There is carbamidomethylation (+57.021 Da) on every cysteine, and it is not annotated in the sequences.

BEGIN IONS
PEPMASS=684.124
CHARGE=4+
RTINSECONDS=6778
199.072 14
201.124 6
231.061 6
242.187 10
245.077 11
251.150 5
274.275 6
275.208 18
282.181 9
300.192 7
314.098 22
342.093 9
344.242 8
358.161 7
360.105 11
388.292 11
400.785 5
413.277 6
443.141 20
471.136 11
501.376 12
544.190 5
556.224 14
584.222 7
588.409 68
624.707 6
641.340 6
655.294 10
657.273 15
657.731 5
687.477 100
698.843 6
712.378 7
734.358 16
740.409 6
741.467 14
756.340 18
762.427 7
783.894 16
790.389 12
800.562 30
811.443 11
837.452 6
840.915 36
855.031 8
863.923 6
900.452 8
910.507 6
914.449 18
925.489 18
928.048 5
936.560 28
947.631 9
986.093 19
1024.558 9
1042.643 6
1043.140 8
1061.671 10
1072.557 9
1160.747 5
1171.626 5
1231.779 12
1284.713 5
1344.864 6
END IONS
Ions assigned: y2 +KK at 275.208 | y3 +L at 388.292 | y4 +L at 501.376 | y5 +S at 588.409 | y6 +V at 687.477 | y6++ at 344.242 | y7 +L at 800.562 | y7++ at 400.785 | y8 +F at 947.631 | y9 +N at 1061.671 | y10 +V at 1160.747 | y11 +A at 1231.779 | y12 +L at 1344.864 | y13++ +H at 741.467 | y15++ +NI at 855.031 | y16++ +Y at 936.560 | y16+++ at 624.707 | y17++ +V at 986.093 | y17+++ at 657.731 | y18++ +L at 1042.643 | y16-NH3++ at 928.048 | internal SL at 201.124 | internal DD at 231.061 | internal LK at 242.187 | internal DE at 245.077 | internal IH at 251.150 | internal LVS-H2O at 282.181 | internal LVS at 300.192 | internal DDE-H2O at 342.093 | internal DEL at 358.161 | internal DDE at 360.105 | internal LVSL at 413.277 | y18++ M+1 at 1043.140
Peptide: [Acetyl]-M[Oxidation]TDDELVYNIHLAVNFLVSLLKK
Posterior probability: 90%
Bond coverage: 16 of 22
Protein match: Large ribosomal subunit protein uL1 (RPL10A, P62906)
Location: 174-196
Order not shown by the fragments: M1-E5, N9-I10

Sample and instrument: The specimen is from Homo sapiens. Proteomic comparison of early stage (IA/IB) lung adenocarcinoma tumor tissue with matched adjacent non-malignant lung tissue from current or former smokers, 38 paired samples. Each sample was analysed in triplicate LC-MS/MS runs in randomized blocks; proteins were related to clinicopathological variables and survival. Sample details: material: lung tissue; clinical group: lung adenocarcinoma tumor; method: nanoLC-MS/MS, Q Exactive Plus, data-dependent, label-free. Proteins were proteolysed with trypsin. Precursor fragmentation: HCD.